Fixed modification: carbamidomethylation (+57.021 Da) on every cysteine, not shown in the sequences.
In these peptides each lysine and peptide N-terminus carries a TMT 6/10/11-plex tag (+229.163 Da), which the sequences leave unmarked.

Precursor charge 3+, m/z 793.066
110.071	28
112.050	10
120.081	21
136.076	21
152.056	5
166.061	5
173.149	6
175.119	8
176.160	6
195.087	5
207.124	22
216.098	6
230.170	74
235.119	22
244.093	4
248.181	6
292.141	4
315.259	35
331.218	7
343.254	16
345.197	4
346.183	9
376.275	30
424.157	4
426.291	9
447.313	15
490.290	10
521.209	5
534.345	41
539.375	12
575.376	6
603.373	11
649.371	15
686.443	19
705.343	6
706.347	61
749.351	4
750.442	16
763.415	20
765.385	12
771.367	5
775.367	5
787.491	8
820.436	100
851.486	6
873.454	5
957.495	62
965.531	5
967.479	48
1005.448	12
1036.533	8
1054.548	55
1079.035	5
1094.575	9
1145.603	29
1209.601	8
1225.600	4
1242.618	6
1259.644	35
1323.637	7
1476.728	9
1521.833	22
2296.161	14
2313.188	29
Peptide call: IM(+15.99)LFTNEDNPHGNDSAK (confidence 0.99)
Modifications: oxidation on M2
Elemental formula: C96[13C]8H163N25[15N]2O34S
Theoretical neutral mass: 2376.1786 Da
Explained intensity: 70%
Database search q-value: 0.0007
Organism: Homo sapiens
Interpreted peaks: 110.07 H immonium, 120.08 F immonium, 195.09 internal-HG, 207.12 internal-PH-CO, 216.10 internal-TN, 230.17 tag ion, 235.12 internal-PH, 244.09 internal-NE, 292.14 internal-PHG, 315.26 a1+, 343.25 b1+, 376.28 y1+, 424.16 internal-HGND, 426.29 b2-CH4SO+, 447.31 y2+, 490.29 b2+, 521.21 internal-PHGND, 534.35 y3+, 539.38 b3-CH4SO+, 575.38 a3+, 603.37 b3+, 649.37 y4+, 686.44 b4-CH4SO+, 750.44 b4+, 763.42 y5+, 787.49 b5-CH4SO+, 820.44 y6+, 851.49 b5+, 957.50 y7+, 965.53 b6+, 1036.53 y8-H2O+, 1054.55 y8+, 1094.58 b7+, 1145.60 b8-CH4SO+, 1209.60 b8+, 1259.64 b9-CH4SO+, 1323.64 b9+

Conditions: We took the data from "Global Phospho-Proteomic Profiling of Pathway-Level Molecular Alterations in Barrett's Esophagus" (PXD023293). The biological material was derived from Homo sapiens. The sample: material: esophageal biopsy; multiplexed: Barrett's esophagus, paired adjacent normal and non-Barrett's control biopsies. Protein cleavage by trypsin. Acquisition instrument: Q Exactive HF-X. These are deconvoluted peaks, so an ion of higher charge, the precursor included, can appear at its 1+ m/z.